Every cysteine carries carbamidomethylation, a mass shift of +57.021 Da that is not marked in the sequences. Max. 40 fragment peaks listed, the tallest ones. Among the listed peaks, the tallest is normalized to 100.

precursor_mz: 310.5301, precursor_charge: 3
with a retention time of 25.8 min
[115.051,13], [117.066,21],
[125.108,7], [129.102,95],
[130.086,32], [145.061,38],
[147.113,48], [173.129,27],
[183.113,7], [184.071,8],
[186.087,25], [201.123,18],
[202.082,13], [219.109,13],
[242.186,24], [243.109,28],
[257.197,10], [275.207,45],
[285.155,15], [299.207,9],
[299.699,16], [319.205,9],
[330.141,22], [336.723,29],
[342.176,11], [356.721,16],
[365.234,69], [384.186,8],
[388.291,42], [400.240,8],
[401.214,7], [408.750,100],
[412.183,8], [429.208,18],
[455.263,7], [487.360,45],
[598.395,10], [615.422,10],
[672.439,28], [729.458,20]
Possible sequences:
- LSGGQVLKK - 0.99
Calculated monoisotopic mass: 928.5706 Da
Precursor error: -2.2 ppm
Backbone bonds with an ion: 8 of 8
Stretches of unproven order: none
Annotation:
int(GG) 115.051
int(SG-CO) 117.066
y1-H2O+ 129.102
y1-NH3+ 130.086
int(SG) 145.061
y1+ 147.113
a2+ 173.129
b2-H2O+ 183.113
int(SGG-H2O) 184.071
int(GQ) 186.087
b2+ 201.123
int(SGG) 202.082
int(LK) 242.186
int(GGQ) 243.109
y2-H2O+ 257.197
y2+ 275.207
int(GQV) 285.155
y5-NH3++ 299.699
int(SGGQ) 330.141
y6++ 336.723
int(GGQV) 342.176
y7-NH3++ 356.721
y7++ 365.234
y3+ 388.291
y8-NH3++ 400.240
y8++ 408.750
y4+ 487.360
y5-NH3+ 598.395
y5+ 615.422
y6+ 672.439
y7+ 729.458

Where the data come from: The sample comes from Homo sapiens. Precursors were fragmented using HCD.